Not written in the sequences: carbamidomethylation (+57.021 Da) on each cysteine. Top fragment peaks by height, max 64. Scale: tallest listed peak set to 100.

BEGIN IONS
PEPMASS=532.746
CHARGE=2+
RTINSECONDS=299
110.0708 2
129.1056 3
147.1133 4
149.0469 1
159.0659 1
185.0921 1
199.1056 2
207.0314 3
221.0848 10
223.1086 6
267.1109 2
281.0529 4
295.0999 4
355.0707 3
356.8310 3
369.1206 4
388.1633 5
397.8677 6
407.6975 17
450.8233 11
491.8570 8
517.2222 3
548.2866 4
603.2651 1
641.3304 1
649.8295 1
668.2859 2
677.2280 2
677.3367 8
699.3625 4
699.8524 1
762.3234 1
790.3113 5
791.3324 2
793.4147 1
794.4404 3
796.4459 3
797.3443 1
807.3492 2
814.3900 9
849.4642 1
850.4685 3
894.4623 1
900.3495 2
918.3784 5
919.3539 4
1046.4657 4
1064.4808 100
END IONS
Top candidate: SYHECLQK 99%
Modified residues: only the fixed ones | Chemical formula: C45H69N13O15S | Bond coverage: 6 of 7 | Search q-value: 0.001 | Stretches of unproven order: S1-Y2
Marked peaks: 110.0708 -> imm H | 147.1133 -> y1 | 223.1086 -> a2 | 388.1633 -> b3 | 407.6975 -> y6++ | 548.2866 -> y4 | 677.2280 -> b5 | 677.3367 -> y5 | 762.3234 -> a6 | 790.3113 -> b6 | 814.3900 -> y6 | 918.3784 -> b7 | 1064.4808 -> p

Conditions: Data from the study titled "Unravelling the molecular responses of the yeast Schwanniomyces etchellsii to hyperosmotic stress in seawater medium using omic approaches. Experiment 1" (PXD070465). Sample conditions: organism: Schwanniomyces etchellsii; strain: CECT 11406; material: yeast cells. Protease for the digest: trypsin. These spectra were measured on TripleTOF 6600+.